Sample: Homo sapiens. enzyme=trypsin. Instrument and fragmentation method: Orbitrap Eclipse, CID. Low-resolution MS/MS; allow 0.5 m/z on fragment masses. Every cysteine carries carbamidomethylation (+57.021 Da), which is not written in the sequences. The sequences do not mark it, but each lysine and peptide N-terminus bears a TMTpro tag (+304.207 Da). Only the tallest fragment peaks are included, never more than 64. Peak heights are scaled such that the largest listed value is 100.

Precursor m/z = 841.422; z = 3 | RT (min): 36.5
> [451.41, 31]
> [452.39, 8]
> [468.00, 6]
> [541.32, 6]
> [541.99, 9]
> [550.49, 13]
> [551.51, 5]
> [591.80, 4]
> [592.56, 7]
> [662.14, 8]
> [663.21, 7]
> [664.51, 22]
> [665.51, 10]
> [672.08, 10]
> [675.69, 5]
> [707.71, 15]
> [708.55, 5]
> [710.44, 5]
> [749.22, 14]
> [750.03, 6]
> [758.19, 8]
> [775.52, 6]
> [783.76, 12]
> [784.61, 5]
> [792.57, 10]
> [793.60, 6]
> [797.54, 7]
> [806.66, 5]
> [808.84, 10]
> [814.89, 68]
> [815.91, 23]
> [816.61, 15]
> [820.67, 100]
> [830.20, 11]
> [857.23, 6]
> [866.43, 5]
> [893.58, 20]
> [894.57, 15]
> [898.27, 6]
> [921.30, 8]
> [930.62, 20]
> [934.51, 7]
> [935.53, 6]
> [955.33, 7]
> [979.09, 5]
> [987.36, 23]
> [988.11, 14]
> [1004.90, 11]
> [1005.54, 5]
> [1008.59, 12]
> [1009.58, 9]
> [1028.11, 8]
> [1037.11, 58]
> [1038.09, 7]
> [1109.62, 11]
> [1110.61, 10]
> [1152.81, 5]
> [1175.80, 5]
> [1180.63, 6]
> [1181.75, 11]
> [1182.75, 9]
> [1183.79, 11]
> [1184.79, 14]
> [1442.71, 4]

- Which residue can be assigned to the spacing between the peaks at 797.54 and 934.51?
  It works out to 136.97, which fits histidine (H) (residue mass 137.06).

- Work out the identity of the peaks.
  y1 451.41 | y2 550.49 | y3 664.51 | y4 792.57 | y5 893.58 | y6 1008.59 | y7 1109.62 | y8 1180.63 | b3 710.44 | b4 797.54 | b5 934.51 | b5²⁺ 468.00 | b6²⁺ 541.32 | b7²⁺ 591.80 | b8²⁺ 672.08 | b9²⁺ 707.71 | b11²⁺ 814.89 | b14²⁺ 987.36 | y4-NH3 775.52 | y1 M+1 452.39 | y2 M+1 551.51 | y3 M+1 665.51 | y4 M+1 793.60 | y5 M+1 894.57 | y6 M+1 1009.58

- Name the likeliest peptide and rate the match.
  EIYSHM[Oxidation]TCATDTQNVK (confidence 99%)

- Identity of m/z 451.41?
  That peak, m/z 451.41, is y1: the last residue (K), charge 1+.

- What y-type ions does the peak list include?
  y1, y2, y3, y4, y5, y6, y7 and y8.

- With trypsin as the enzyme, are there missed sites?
  None present.